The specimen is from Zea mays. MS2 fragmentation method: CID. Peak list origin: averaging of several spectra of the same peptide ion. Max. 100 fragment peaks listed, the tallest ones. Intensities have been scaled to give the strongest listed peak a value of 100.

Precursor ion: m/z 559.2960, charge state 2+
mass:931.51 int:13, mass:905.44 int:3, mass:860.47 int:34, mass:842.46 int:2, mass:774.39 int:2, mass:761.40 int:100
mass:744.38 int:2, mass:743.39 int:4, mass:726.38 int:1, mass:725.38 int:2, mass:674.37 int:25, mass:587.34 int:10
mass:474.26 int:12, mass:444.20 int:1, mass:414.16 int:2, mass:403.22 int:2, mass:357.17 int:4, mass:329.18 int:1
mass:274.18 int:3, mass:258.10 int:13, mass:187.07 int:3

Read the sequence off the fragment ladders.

Precursor (2+) at m/z 559.2960: neutral mass 1116.577 Da.

Take water plus a proton (19.018) as the start and read the y series from the C-terminus:
y2 274.18: +255.16 = a gap consistent with R + V
y3 403.22: +129.04 = E
y4 474.26: +71.04 = A
y5 587.34: +113.08 = L/I
y6 674.37: +87.03 = S
y7 761.40: +87.03 = S
y8 860.47: +99.07 = V
y9 931.51: +71.04 = A
Spacing between the final y ion and MH+: 186.07 = a gap consistent with W, or A + D, or E + G

Beginning at a proton (1.007), read the b ions from the N-terminus:
b? 187.07: +186.06 = a gap consistent with W, or A + D, or E + G
b? 258.10: +71.03 = A
b? 357.17: +99.07 = V
b? 444.20: +87.03 = S

Reading, N- to C-terminus: (186.06 Da)AVSSLAE(255.16 Da) (unresolved stretches are given as masses). L stands for leucine or isoleucine, which have the same mass.

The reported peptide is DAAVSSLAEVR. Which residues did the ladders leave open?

Gap 186.06 -> DA (186.064)
Gap 255.16 -> VR (255.170)
The whole peptide comes to 1116.578 Da, against 1116.577 measured.

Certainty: near certain, 99%
Peak labels: 274.18 = y2 +VR | 403.22 = y3 +E | 474.26 = y4 +A | 587.34 = y5 +L | 674.37 = y6 +S | 761.40 = y7 +S | 860.47 = y8 +V | 931.51 = y9 +A | 187.07 = b2 +DA | 258.10 = b3 +A | 357.17 = b4 +V | 444.20 = b5 +S | 329.18 = y6-NH3²⁺ | 743.39 = y7-H2O | 744.38 = y7-NH3 | 842.46 = y8-H2O